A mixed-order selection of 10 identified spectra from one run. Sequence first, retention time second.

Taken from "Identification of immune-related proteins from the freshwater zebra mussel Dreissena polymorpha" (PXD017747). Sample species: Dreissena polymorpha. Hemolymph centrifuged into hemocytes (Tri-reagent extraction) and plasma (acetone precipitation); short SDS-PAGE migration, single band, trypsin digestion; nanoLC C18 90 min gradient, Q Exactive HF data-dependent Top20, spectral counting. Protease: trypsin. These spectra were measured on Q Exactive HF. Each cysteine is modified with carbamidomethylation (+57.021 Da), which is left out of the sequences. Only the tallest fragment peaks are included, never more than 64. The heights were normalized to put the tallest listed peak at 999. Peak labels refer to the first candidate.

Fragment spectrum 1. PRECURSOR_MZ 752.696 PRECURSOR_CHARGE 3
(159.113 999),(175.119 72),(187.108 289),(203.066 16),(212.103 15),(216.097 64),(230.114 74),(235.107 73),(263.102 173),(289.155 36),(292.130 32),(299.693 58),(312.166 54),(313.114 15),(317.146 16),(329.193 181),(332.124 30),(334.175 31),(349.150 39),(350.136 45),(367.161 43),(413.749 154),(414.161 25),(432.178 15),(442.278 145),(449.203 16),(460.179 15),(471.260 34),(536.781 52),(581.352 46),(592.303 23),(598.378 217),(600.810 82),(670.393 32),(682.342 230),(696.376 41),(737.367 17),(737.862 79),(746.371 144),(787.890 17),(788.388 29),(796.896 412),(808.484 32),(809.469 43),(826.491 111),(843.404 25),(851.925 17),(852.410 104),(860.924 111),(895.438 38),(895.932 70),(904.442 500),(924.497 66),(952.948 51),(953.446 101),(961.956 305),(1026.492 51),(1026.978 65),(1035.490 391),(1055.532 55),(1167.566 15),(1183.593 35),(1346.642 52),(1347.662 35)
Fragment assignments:
mz,ion
175.119,y1
329.193,y3
442.278,y4
598.378,y5
299.693,y5++
826.491,y7
413.749,y7++
471.260,y8++
536.781,y9++
600.810,y10++
682.342,y11++
746.371,y12++
796.896,y13++
860.924,y14++
904.442,y15++
961.956,y16++
1035.490,y17++
187.108,b2
334.175,b3
449.203,b4
312.166,y3-NH3
581.352,y5-NH3
696.376,y6-NH3
808.484,y7-H2O
809.469,y7-NH3
924.497,y8-NH3
1055.532,y9-NH3
1183.593,y10-NH3
592.303,y10-NH3++
1346.642,y11-NH3
737.367,y12-H2O++
737.862,y12-NH3++
787.890,y13-H2O++
788.388,y13-NH3++
851.925,y14-H2O++
852.410,y14-NH3++
895.438,y15-H2O++
895.932,y15-NH3++
952.948,y16-H2O++
953.446,y16-NH3++
1026.492,y17-H2O++
1026.978,y17-NH3++
159.113,a2
203.066,internal DS
212.103,internal QT-H2O
216.097,internal SQ
230.114,internal QT
235.107,internal FD-CO
263.102,internal FD
292.130,internal QY
317.146,internal SQT
332.124,internal FDS-H2O
350.136,internal FDS
Rank 1: SVFDSQTQYQMDIDRLPGR
Confidence in the match: 0.99
Alternatives: none
Elution time: 65.0 minutes

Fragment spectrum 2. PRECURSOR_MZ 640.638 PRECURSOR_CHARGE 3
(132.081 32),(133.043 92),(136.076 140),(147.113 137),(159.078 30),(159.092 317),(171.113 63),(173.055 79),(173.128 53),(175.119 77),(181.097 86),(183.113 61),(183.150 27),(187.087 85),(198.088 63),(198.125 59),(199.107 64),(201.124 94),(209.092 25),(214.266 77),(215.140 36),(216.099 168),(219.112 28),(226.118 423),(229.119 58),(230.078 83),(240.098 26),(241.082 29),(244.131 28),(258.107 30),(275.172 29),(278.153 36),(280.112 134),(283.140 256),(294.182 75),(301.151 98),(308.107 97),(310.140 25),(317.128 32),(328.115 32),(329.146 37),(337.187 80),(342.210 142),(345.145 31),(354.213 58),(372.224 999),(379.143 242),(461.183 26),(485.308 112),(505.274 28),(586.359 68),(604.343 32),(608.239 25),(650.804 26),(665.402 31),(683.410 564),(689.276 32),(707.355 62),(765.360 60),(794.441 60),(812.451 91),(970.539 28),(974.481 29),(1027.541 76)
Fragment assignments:
mz,ion
147.113,y1
275.172,y2
372.224,y3
485.308,y4
586.359,y5
683.410,y6
342.210,y6++
812.451,y7
1027.541,y9
173.055,b2
230.078,b3
329.146,b4
354.213,y3-H2O
665.402,y6-H2O
794.441,y7-H2O
505.274,y9-H2O++
689.276,b7-H2O
301.151,a4
171.113,internal PT-CO
181.097,internal PT-H2O
198.088,internal SQ-H2O
198.125,internal PQ-CO
199.107,internal PT
215.140,internal TL
216.099,internal SQ
219.112,internal FA
226.118,internal PQ
240.098,internal QE-H2O
258.107,internal QE
280.112,internal CF-CO
308.107,internal CF
317.128,internal GVC
379.143,internal CFA
133.043,immonium C(cam)
159.092,immonium W
Rank 1: GDGVCFAWSQEPTLPQK
Confidence in the match: 0.99
Alternatives: none
Elution time: 69.4 minutes

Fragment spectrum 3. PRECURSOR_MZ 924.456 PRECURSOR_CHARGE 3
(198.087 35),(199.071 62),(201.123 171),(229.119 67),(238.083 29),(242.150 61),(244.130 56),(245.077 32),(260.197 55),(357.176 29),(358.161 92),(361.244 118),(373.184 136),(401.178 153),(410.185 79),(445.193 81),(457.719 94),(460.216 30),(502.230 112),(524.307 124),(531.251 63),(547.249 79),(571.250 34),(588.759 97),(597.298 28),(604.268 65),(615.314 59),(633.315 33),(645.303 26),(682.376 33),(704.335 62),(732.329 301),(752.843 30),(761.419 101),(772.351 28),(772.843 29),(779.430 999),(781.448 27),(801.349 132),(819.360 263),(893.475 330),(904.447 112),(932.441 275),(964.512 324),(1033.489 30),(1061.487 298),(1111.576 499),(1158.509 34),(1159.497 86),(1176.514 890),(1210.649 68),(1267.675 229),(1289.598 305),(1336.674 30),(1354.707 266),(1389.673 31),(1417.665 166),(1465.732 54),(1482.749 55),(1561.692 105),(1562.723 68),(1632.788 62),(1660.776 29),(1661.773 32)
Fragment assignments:
mz,ion
260.197,y2
361.244,y3
524.307,y4
682.376,y6
779.430,y7
893.475,y8
964.512,y9
1111.576,y10
1210.649,y11
1267.675,y12
1354.707,y13
1482.749,y14
373.184,b3
460.216,b4
547.249,b5
604.268,b6
732.329,b7
819.360,b8
410.185,b8++
932.441,b9
1061.487,b10
531.251,b10++
1176.514,b11
588.759,b11++
1289.598,b12
645.303,b12++
1417.665,b13
752.843,b14++
1561.692,b15
1660.776,b16
761.419,y7-H2O
1336.674,y13-H2O
1465.732,y14-NH3
801.349,b8-H2O
401.178,b8-H2O++
457.719,b9-H2O++
1158.509,b11-H2O
1159.497,b11-NH3
772.351,b15-H2O++
772.843,b15-NH3++
704.335,a7
904.447,a9
1033.489,a10
1632.788,a16
201.123,internal SL
229.119,internal DL
242.150,internal LQ
244.130,internal SGV
245.077,internal ED
357.176,internal DLQ
358.161,internal LED
445.193,internal SLED
1661.773,b16 M+1
Rank 1: RTDSSGQSLEDLQSGVFANPGTYTLK
Confidence in the match: 0.99
Alternatives: none
Elution time: 70.9 minutes

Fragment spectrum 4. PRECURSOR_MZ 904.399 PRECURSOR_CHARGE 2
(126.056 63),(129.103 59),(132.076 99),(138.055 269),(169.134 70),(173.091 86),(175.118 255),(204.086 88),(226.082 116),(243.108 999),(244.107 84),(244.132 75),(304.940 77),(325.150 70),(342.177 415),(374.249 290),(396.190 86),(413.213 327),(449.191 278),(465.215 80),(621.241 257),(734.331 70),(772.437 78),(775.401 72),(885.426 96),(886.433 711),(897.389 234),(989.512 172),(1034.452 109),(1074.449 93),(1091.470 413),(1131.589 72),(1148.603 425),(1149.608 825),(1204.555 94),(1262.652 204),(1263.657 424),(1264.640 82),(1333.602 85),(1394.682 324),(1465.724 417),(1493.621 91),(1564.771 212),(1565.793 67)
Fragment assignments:
mz,ion
175.118,y1
449.191,y3
621.241,y5
734.331,y6
897.389,y7
1034.452,y8
1091.470,y9
1204.555,y10
1333.602,y11
1493.621,y12
173.091,b2
244.132,b3
1074.449,b10
Rank 1: TAAACELGHYIGDNCR
Confidence in the match: 0.99
Alternatives: none
Elution time: 44.7 minutes

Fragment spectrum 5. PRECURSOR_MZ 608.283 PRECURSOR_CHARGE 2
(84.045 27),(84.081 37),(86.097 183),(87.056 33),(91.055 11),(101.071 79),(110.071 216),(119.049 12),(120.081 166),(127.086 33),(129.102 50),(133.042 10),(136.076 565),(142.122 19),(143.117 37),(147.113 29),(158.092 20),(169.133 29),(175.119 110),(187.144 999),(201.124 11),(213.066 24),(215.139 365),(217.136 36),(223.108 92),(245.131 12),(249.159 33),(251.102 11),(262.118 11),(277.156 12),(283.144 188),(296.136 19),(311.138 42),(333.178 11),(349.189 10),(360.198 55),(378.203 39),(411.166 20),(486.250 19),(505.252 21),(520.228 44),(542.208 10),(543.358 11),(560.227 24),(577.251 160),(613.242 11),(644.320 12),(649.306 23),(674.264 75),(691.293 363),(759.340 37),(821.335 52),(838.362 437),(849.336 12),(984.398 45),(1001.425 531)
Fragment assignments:
mz,ion
175.119,y1
360.198,y3
520.228,y4
577.251,y5
691.293,y6
838.362,y7
1001.425,y8
215.139,b2
378.203,b3
158.092,y1-NH3
560.227,y5-NH3
674.264,y6-NH3
821.335,y7-NH3
984.398,y8-NH3
187.144,a2
249.159,internal LY-CO
262.118,internal FN
277.156,internal LY
283.144,internal YF-CO
311.138,internal YF
84.045,immonium Q-NH3
86.097,immonium L/I
87.056,immonium N
101.071,immonium Q
120.081,immonium F
133.042,immonium C(cam)
136.076,immonium Y
Rank 1: TLYFNGCGQR
Confidence in the match: 0.99
Alternatives: none
Elution time: 39.9 minutes

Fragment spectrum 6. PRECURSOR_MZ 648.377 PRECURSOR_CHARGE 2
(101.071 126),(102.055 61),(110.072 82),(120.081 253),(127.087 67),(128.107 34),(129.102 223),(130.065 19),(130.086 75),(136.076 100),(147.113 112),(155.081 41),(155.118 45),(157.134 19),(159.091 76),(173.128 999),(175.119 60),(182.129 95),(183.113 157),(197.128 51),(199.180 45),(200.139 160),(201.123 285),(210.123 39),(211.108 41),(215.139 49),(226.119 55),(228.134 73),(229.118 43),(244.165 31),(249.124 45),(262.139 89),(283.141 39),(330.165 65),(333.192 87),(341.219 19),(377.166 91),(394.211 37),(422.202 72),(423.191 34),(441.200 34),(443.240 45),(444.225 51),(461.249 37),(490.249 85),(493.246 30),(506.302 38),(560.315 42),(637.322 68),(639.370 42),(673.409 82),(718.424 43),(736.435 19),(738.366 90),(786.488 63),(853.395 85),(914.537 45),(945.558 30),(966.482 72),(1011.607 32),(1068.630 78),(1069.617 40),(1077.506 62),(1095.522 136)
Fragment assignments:
mz,ion
147.113,y1
333.192,y2
461.249,y3
560.315,y4
673.409,y5
786.488,y6
914.537,y8
1011.607,y9
506.302,y9++
1068.630,y10
228.134,b2
736.435,b8
129.102,y1-H2O
130.086,y1-NH3
443.240,y3-H2O
444.225,y3-NH3
210.123,b2-H2O
211.108,b2-NH3
422.202,b5-NH3
493.246,b6-NH3
718.424,b8-H2O
945.558,b10-H2O
101.071,a1
200.139,a2
639.370,precursor-H2O++
226.119,internal PGA
283.141,internal GPGA
341.219,internal LVQ
159.091,immonium W
Rank 1: QVGPGAILVQWK
Confidence in the match: 0.99
Alternatives: none
Further peaks fit a co-eluting peptide: TVELDTFLDDK (2+, m/z 648.32): b2 201.123, y2 262.139, b3 330.165, y3 377.166, y4 490.249, y5 637.322, y6 738.366, y7 853.395, y8 966.482, y9 1095.522
Elution time: 71.2 minutes

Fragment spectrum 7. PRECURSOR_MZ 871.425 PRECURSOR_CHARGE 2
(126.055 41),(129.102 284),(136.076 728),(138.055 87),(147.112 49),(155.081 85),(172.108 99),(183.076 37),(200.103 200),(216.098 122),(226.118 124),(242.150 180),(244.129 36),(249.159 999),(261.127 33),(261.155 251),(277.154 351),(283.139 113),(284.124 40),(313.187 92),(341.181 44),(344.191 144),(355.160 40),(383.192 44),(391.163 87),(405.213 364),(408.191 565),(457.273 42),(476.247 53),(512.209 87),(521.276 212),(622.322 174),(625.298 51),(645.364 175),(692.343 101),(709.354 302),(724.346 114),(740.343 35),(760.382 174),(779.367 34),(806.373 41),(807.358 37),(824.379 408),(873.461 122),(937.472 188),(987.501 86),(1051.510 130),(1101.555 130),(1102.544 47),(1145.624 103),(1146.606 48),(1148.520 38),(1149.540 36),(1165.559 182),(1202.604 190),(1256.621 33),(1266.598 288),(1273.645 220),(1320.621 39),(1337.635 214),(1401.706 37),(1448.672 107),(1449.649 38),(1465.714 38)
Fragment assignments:
mz,ion
147.112,y1
261.155,y2
408.191,y3
521.276,y4
622.322,y5
709.354,y6
824.379,y7
937.472,y8
1051.510,y9
1165.559,y10
1266.598,y11
1337.635,y12
277.154,b2
405.213,b3
476.247,b4
129.102,y1-H2O
244.129,y2-NH3
344.191,y3-CH4SO
391.163,y3-NH3
457.273,y4-CH4SO
760.382,y7-CH4SO
806.373,y7-H2O
807.358,y7-NH3
873.461,y8-CH4SO
1101.555,y10-CH4SO
1148.520,y10-NH3
1202.604,y11-CH4SO
1273.645,y12-CH4SO
1320.621,y12-NH3
1448.672,y13-NH3
724.346,y13-H2O++
249.159,a2
172.108,internal QA-CO
200.103,internal QA
216.098,internal TN
242.150,internal LQ
261.127,internal IM[Oxidation]
313.187,internal LQA
136.076,immonium Y
Rank 1: YLQATNNLDSTIM[Oxidation]NK
Confidence in the match: 0.99
Alternatives: none
Elution time: 47.5 minutes

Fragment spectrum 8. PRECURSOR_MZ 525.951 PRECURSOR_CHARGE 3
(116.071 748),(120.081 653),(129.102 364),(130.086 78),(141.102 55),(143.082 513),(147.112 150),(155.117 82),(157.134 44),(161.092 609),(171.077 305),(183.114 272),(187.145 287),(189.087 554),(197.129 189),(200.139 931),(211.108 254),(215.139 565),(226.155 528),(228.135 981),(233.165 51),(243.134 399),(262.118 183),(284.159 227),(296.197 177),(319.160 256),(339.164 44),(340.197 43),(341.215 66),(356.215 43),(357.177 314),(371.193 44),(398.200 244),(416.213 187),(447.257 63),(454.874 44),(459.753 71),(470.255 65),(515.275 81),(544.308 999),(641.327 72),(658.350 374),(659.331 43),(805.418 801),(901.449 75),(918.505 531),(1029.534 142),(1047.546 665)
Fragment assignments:
mz,ion
147.112,y1
319.160,y3
447.257,y4
544.308,y5
805.418,y7
459.753,y8++
1047.546,y9
189.087,b2
416.213,b4
129.102,y1-H2O
130.086,y1-NH3
1029.534,y9-H2O
515.275,y9-H2O++
171.077,b2-H2O
284.159,b3-H2O
398.200,b4-H2O
161.092,a2
187.145,internal TL-CO
197.129,internal TL-H2O
200.139,internal LN-CO
215.139,internal TL
226.155,internal PK
228.135,internal LN
243.134,internal IE
262.118,internal FN
339.164,internal NIE-H2O
340.197,internal NPK
356.215,internal IEI
357.177,internal NIE
120.081,immonium F
Rank 1: STLNIEIFNPKGDK
Confidence in the match: 0.99
Alternatives: none
Elution time: 59.7 minutes

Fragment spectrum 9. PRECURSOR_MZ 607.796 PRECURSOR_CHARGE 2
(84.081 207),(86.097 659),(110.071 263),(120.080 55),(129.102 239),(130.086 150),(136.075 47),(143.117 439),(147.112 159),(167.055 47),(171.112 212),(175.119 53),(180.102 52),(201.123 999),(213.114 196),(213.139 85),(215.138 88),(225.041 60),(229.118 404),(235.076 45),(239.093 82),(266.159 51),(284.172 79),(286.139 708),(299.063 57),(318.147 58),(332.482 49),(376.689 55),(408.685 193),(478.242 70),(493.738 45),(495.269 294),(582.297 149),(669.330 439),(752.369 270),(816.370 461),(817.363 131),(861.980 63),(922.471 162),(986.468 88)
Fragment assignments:
mz,ion
147.112,y1
284.172,y2
495.269,y4
582.297,y5
669.330,y6
816.370,y7
408.685,y7++
986.468,y9
493.738,y9++
229.118,b2
286.139,b3
817.363,b8
129.102,y1-H2O
130.086,y1-NH3
266.159,y2-H2O
478.242,y4-NH3
752.369,y7-CH4SO
376.689,y7-CH4SO++
922.471,y9-CH4SO
201.123,a2
143.117,internal LG-CO
171.112,internal LG
235.076,internal M[Oxidation]S
318.147,internal GIM[Oxidation]
84.081,immonium K-NH3
86.097,immonium L/I
110.071,immonium H
Rank 1: DLGIM[Oxidation]SSPNHK
Confidence in the match: 0.99
Alternatives: none
Elution time: 24.9 minutes

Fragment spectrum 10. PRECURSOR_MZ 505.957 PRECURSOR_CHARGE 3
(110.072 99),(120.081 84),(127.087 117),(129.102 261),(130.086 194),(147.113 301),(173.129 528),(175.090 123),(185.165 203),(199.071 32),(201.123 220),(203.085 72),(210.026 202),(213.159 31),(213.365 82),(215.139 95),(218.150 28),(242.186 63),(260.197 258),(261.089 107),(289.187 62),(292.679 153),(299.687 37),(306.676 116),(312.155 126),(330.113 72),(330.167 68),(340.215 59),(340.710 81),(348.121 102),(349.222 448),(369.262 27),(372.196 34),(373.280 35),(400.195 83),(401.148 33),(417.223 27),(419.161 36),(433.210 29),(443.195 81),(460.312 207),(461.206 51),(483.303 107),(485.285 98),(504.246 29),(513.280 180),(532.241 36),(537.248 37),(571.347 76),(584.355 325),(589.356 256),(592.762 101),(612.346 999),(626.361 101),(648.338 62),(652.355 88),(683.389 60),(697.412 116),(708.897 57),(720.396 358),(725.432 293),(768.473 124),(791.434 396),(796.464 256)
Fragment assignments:
mz,ion
147.113,y1
260.197,y2
720.396,y6
791.434,y7
652.355,y11++
708.897,y12++
213.159,b2
369.262,b3
483.303,b4
612.346,b5
306.676,b5++
725.432,b6
796.464,b7
129.102,y1-H2O
130.086,y1-NH3
242.186,y2-H2O
185.165,a2
584.355,a5
768.473,a7
312.155,internal IES-H2O
330.113,internal ESM-H2O
330.167,internal IES
348.121,internal ESM
400.195,internal RNE
461.206,internal IESM
513.280,internal LRNE
Rank 1: VLRNELAIESMLK
Confidence in the match: 0.99
Alternatives: none
Elution time: 58.9 minutes